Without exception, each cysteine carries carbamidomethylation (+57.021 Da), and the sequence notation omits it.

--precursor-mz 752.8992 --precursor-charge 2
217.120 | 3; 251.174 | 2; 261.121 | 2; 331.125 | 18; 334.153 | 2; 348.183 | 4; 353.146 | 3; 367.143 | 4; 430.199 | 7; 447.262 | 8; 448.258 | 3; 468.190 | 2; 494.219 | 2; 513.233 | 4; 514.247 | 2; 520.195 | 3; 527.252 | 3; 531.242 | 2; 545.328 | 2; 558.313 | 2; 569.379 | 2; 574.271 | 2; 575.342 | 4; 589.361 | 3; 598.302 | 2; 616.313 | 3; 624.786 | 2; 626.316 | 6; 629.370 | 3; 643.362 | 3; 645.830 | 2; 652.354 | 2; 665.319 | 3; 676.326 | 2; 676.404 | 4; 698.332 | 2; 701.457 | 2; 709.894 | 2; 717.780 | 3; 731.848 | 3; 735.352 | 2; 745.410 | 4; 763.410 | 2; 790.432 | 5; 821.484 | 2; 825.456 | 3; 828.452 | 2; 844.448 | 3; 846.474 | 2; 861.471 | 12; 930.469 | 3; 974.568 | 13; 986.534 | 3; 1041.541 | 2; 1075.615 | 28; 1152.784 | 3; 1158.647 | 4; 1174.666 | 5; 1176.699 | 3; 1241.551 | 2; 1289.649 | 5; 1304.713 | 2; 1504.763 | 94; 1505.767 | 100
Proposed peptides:
1. SNEVTLANTKVNSK (near certain, 99%)
Elemental formula: C62H109N19O24 | Theoretical neutral mass: 1503.7893 Da | Share of listed intensity explained: 32% | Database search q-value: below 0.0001
Peak assignments:
- y2-NH3+, 217.120
- b3+, 331.125
- y3+, 348.183
- b4+, 430.199
- y4+, 447.262
- b5-H2O+, 513.233
- b5+, 531.242
- y5+, 575.342
- b6-H2O+, 626.316
- y12-H2O++, 643.362
- y12++, 652.354
- y6+, 676.404
- b7-NH3+, 698.332
- y7+, 790.432
- y8-NH3+, 844.448
- y8+, 861.471
- b9+, 930.469
- y9+, 974.568
- b10-NH3+, 1041.541
- y10+, 1075.615
- y11+, 1174.666

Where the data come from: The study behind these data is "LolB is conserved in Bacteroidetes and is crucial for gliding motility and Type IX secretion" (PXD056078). The biological source of the sample is Flavobacterium johnsoniae. Cleavage enzyme: trypsin. MS instrument: timsTOF Pro.